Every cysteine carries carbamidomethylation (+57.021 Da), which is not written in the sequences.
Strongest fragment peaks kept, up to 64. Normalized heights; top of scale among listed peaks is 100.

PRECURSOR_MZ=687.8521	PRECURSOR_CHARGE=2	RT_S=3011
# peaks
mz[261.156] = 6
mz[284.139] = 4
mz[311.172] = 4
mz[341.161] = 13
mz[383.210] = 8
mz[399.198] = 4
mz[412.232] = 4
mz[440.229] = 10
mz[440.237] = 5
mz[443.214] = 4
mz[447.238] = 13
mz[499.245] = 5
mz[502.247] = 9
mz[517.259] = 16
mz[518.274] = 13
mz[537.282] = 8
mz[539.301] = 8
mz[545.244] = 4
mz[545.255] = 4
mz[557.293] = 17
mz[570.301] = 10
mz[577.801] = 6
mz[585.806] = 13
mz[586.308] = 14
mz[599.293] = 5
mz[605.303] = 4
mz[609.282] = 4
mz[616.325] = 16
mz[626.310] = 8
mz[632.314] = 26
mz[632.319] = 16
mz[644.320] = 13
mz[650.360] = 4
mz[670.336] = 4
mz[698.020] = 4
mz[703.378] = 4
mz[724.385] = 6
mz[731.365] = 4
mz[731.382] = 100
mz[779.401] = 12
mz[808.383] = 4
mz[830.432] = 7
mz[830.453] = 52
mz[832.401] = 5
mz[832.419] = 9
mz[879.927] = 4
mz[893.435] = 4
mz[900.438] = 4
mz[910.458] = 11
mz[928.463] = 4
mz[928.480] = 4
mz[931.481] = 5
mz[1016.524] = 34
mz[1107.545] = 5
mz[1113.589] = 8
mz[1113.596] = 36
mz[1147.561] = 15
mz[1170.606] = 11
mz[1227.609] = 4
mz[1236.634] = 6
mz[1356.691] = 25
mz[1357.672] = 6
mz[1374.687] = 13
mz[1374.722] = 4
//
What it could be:
  GFGPWVVNAWNK (high)
PTMs: none; Chemical formula: C67H91N17O15; Theoretical neutral mass: 1373.6881 Da; Precursor mass error: +1.2 ppm; Matched intensity: 60%; Bonds covered: 9 of 11; Measured neutral mass: 1373.690 Da; Residues the ladder does not order: G1-F2, N11-K12
Ion assignments:
261.16  y(2) +NK
447.24  y(3) +W
518.27  y(4) +A
632.31  y(5) +N
731.38  y(6) +V
830.45  y(7) +V
1016.52  y(8) +W
1113.59  y(9) +P
557.29  y(9)++
1170.61  y(10) +G
585.81  y(10)++
545.26  b(5)
644.32  b(6) +V
928.46  b(9) +VNA
341.16  b(4)-H2O
626.31  b(6)-H2O
910.46  b(9)-H2O
517.26  a(5)
616.33  a(6)
1374.69  p
284.14  internal PW
383.21  internal PWV
440.23  internal GPWV
586.31  y(10)++ 13C
Probable second peptide in the scan: NIESVEVIDGSGR (2+), giving y(7) 703.38, y(8) 832.42, y(9) 931.48, y(11) 1147.56

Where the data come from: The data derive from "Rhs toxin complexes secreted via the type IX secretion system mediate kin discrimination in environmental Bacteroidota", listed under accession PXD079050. The biological material was derived from Chryseobacterium nematophagum. Digestion of the proteins employed trypsin. The data come from timsTOF HT.